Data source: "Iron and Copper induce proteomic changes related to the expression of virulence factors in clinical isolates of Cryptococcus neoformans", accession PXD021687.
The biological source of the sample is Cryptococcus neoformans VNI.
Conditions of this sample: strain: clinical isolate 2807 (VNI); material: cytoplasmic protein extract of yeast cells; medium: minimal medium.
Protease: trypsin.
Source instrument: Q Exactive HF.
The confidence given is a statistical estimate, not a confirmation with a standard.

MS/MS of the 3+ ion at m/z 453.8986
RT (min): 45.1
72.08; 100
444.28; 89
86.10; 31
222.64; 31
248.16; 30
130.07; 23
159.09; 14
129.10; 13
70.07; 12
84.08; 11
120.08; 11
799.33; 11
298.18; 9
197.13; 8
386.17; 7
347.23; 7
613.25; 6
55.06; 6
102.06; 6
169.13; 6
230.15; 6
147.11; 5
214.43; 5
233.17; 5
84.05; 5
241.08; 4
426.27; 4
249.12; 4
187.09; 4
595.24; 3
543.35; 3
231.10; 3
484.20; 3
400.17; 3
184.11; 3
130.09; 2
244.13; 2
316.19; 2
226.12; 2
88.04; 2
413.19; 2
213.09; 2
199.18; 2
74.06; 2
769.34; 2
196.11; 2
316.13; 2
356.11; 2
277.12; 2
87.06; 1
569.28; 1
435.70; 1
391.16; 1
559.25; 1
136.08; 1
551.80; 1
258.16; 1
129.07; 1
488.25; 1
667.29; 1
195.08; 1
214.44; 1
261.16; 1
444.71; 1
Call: EEDKEWVPVTK
Probability: 99%
Chemical formula: C61H94N14O21; Theoretical neutral mass: 1358.6718 Da; Error: +1.6 ppm; Share of listed intensity explained: 75%; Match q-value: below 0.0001; Protein: Small ribosomal subunit protein uS5 (CNAG_06605, J9VW40); Species: Cryptococcus neoformans; Order not shown by the fragments: E1-E5
Explained peaks:
72.08; 100 <imm V>
444.28; 89 <y4>
86.10; 31 <n/a>
222.64; 31 <y4^2+>
248.16; 30 <y2>
130.07; 23 <n/a>
159.09; 14 <imm W>
129.10; 13 <y1-H2O>
70.07; 12 <imm P>
84.08; 11 <imm K-NH3>
120.08; 11 <n/a>
799.33; 11 <b6-H2O>
298.18; 9 <int PVT>
197.13; 8 <int VP>
386.17; 7 <n/a>
347.23; 7 <y3>
613.25; 6 <b5-H2O>
55.06; 6 <n/a>
102.06; 6 <a1>
169.13; 6 <int VP-CO>
230.15; 6 <y2-H2O>
147.11; 5 <y1>
214.43; 5 <n/a>
233.17; 5 <n/a>
84.05; 5 <imm E-H2O>
241.08; 4 <b2-H2O>
426.27; 4 <y4-H2O>
249.12; 4 <n/a>
187.09; 4 <n/a>
595.24; 3 <n/a>
543.35; 3 <y5>
231.10; 3 <a2>
484.20; 3 <b4-H2O>
400.17; 3 <b6-H2O^2+>
184.11; 3 <n/a>
130.09; 2 <y1-NH3>
244.13; 2 <int DK>
316.19; 2 <n/a>
226.12; 2 <n/a>
88.04; 2 <imm D>
413.19; 2 <n/a>
213.09; 2 <n/a>
199.18; 2 <n/a>
74.06; 2 <y1^2+>
769.34; 2 <n/a>
196.11; 2 <n/a>
316.13; 2 <b5^2+>
356.11; 2 <b3-H2O>
277.12; 2 <n/a>
87.06; 1 <n/a>
569.28; 1 <n/a>
435.70; 1 <n/a>
391.16; 1 <n/a>
559.25; 1 <int DKEW>
136.08; 1 <n/a>
551.80; 1 <n/a>
258.16; 1 <n/a>
129.07; 1 <n/a>
488.25; 1 <n/a>
667.29; 1 <n/a>
195.08; 1 <n/a>
214.44; 1 <n/a>
261.16; 1 <n/a>
444.71; 1 <n/a>